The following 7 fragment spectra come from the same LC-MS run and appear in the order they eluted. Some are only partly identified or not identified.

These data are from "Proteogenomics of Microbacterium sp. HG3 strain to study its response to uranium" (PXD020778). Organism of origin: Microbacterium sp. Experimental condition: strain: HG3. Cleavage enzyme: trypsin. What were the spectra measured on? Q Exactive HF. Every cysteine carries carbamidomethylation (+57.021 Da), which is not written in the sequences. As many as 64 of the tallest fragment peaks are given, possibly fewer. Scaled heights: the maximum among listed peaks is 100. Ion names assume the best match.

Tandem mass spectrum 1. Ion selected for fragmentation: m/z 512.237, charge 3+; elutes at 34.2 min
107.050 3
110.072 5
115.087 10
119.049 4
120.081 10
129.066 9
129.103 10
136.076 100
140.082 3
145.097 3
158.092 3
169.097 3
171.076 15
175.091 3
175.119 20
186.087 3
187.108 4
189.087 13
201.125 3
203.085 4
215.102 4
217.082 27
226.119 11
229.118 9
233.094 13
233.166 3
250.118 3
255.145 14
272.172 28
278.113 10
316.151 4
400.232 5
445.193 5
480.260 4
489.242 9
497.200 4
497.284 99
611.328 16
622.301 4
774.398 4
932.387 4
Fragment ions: {"175.119": "y1", "272.172": "y2", "400.232": "y3", "497.284": "y4", "611.328": "y5", "774.398": "y6", "217.082": "b2", "316.151": "b3", "445.193": "b4", "158.092": "y1-NH3", "255.145": "y2-NH3", "480.260": "y4-NH3", "189.087": "a2", "175.091": "int MA-CO", "186.087": "int AN", "187.108": "int DV-CO", "201.125": "int VE-CO", "203.085": "int MA", "215.102": "int DV", "226.119": "int PQ", "229.118": "int VE", "250.118": "int NY-CO", "278.113": "int NY", "136.076": "imm. Y"}
Match: TDVEMANYNPQPR 0.99
Modifications: none; Bonds covered: 9 of 12; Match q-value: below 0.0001

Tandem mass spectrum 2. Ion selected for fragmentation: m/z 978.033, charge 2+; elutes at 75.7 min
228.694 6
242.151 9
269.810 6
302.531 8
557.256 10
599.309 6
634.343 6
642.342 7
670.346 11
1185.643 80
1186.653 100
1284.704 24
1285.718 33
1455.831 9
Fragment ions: nothing assigned
Match: AGGRQEKVEVGTIVQLDR 0.20 / LPTAGETVAGGRLSRDLGGK 0.10 / anything else 0.70

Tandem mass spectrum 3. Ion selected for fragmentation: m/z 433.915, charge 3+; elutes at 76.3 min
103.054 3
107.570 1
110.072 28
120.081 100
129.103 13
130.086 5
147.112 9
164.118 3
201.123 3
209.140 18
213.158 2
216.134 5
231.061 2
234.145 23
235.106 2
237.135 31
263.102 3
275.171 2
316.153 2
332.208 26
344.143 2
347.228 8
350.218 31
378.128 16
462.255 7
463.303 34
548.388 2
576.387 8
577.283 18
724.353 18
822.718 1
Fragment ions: {"147.112": "y1", "234.145": "y2", "347.228": "y3", "462.255": "y4", "577.283": "y5", "724.353": "y6", "237.135": "b2", "350.218": "b3", "463.303": "b4", "576.387": "b5", "129.103": "y1-H2O", "130.086": "y1-NH3", "216.134": "y2-H2O", "332.208": "b3-H2O", "209.140": "a2", "548.388": "a5", "201.123": "int LS", "213.158": "int VL", "231.061": "int DD", "235.106": "int FD-CO", "263.102": "int FD", "344.143": "int DDL", "378.128": "int FDD", "110.072": "imm. H", "120.081": "imm. F"}
Match: HVLIIFDDLSK 0.99
Modifications: none; Bonds covered: 9 of 10; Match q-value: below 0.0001

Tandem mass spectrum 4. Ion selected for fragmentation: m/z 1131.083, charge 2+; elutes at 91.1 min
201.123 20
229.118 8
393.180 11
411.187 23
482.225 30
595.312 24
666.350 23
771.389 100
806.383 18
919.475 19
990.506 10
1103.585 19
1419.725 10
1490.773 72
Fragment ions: {"771.389": "y8", "806.383": "b7", "919.475": "b8", "990.506": "b9", "1103.585": "b10", "1419.725": "b13", "1490.773": "b14", "201.123": "int LS", "411.187": "int PPSE", "482.225": "int PPSEA", "595.312": "int PPSEAL"}
Match: KGWDYGVIALSTQAPPSEALAS 0.90
Modifications: none; Bonds covered: 6 of 21; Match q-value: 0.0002

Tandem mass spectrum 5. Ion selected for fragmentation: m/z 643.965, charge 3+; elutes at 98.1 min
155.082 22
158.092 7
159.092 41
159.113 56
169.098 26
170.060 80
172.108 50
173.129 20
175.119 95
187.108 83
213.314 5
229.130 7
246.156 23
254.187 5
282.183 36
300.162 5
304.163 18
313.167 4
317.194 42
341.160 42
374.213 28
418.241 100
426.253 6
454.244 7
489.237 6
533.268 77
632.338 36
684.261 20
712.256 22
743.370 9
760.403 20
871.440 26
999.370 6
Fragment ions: nothing assigned
Match: no confident match

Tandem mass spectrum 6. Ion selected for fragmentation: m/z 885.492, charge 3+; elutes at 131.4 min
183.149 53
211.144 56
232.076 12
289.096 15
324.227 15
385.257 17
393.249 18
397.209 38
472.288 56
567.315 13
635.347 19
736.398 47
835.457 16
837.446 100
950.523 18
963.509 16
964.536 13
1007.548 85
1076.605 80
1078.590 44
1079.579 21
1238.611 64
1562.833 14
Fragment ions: nothing assigned
Match: none found

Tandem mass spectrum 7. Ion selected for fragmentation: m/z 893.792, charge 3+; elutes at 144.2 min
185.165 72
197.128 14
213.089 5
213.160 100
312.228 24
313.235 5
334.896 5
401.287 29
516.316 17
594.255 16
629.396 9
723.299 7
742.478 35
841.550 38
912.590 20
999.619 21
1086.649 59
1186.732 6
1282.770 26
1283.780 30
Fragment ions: nothing assigned
Match: unassigned